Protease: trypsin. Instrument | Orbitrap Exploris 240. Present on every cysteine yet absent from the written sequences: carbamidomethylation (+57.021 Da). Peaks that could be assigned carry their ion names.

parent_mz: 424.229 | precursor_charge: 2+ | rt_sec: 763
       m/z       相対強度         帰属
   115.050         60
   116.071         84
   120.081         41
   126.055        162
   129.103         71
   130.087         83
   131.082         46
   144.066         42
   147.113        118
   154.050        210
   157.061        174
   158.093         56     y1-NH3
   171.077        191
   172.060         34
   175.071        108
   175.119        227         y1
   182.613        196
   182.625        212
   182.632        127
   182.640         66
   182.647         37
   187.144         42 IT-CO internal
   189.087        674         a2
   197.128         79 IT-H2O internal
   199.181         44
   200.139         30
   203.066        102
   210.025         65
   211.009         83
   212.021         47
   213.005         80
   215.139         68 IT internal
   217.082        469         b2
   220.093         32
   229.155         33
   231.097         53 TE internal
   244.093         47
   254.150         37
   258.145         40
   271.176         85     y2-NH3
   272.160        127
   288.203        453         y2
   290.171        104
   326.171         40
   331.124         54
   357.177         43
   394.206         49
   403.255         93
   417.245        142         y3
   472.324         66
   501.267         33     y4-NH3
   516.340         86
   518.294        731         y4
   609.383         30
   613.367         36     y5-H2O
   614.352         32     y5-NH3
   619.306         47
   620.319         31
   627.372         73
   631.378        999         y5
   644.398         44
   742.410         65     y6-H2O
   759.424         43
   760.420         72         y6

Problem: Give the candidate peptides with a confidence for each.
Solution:
- SEITELR, 99%

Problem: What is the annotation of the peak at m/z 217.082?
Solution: m/z 217.082 = b2; the first 2 residues (SE), charge 1+.

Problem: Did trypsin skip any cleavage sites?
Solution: None.